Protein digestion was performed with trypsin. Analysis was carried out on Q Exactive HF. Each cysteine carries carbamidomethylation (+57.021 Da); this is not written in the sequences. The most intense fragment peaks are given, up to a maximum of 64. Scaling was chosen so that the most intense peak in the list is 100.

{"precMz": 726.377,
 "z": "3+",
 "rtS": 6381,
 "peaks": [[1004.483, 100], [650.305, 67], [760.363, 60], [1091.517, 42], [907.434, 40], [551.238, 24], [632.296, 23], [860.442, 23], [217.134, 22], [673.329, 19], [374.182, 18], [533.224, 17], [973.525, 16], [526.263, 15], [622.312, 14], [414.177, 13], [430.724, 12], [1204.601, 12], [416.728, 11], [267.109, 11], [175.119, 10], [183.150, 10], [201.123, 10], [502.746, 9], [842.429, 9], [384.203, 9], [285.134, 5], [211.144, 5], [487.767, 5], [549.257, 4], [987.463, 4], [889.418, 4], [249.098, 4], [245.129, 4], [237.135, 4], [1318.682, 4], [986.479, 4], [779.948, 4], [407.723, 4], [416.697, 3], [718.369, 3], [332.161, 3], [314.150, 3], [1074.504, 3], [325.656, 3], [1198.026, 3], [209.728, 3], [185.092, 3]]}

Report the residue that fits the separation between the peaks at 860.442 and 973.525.
The spacing of 113.083 matches leucine or isoleucine (L/I), whose residue mass is 113.084.

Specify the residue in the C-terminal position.
R, that is, arginine.

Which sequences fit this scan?
EHFHVPLLLSPFSFSTYR (very strong)

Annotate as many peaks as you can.
175.119	y1
183.150	int(PL-28)
185.092	int(SP)
201.123	int(LS)
211.144	int(PL)
217.134	int(PF-28)
237.135	int(HV)
245.129	int(PF)
249.098	b2-18
267.109	b2
285.134	int(HF)
314.150	int(SPF-18)
325.656	b5^2
332.161	int(SPF)
374.182	b6^2
384.203	int(FHV)
414.177	b3
430.724	b7^2
502.746	y8^2
526.263	y4
533.224	b4-18
551.238	b4
622.312	a5
632.296	b5-18
650.305	b5
673.329	y5
760.363	y6
842.429	b7-18
860.442	b7
889.418	y7-18
907.434	y7
973.525	b8
986.479	y8-18
987.463	y8-17
1004.483	y8
1091.517	y9
1204.601	y10

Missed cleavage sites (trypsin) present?
No missed cleavages.

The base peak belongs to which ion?
What appears at m/z 1004.483 is y8, namely the last 8 residues (PFSFSTYR), charge 1+.

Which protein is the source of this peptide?
Uncharacterized protein (KK1_045303, A0A151QU94), residues 313 to 330.

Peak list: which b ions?
b2, b3, b4, b5, b6, b7 and b8.